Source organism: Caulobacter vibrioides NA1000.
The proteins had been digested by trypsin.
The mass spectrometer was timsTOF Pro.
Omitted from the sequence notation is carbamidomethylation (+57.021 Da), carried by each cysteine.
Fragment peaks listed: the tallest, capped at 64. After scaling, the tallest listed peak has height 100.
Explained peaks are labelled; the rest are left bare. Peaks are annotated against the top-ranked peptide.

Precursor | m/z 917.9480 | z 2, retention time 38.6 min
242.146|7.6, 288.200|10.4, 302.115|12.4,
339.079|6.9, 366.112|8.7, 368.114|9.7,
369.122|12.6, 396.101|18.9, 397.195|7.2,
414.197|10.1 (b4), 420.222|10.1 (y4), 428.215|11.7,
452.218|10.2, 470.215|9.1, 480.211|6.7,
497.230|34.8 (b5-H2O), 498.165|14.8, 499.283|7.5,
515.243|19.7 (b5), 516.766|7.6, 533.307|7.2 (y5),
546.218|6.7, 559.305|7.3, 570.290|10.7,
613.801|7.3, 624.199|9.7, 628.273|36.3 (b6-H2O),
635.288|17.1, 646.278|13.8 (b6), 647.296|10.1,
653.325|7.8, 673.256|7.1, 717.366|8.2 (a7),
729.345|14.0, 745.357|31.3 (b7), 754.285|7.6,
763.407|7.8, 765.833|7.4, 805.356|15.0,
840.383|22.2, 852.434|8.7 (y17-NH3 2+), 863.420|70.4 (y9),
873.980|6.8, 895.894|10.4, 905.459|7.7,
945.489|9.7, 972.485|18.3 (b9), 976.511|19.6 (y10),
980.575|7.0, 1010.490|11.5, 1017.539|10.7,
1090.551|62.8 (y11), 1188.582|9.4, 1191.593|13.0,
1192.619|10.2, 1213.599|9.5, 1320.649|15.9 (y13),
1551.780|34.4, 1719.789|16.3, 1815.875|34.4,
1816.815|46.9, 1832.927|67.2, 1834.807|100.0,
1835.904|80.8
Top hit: NADLTMVNLSGADLSSAR (prob. 0.90)
Calculated monoisotopic mass: 1833.8891 Da | Mass error: -4.2 ppm | Explained intensity: 31% | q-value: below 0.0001 | Protein match: Pentapeptide repeats containing protein (CCNA_01968, A0A0H3CAS8) | Residues: 213-230 | Species: Caulobacter vibrioides | Neutral mass: 1833.881 Da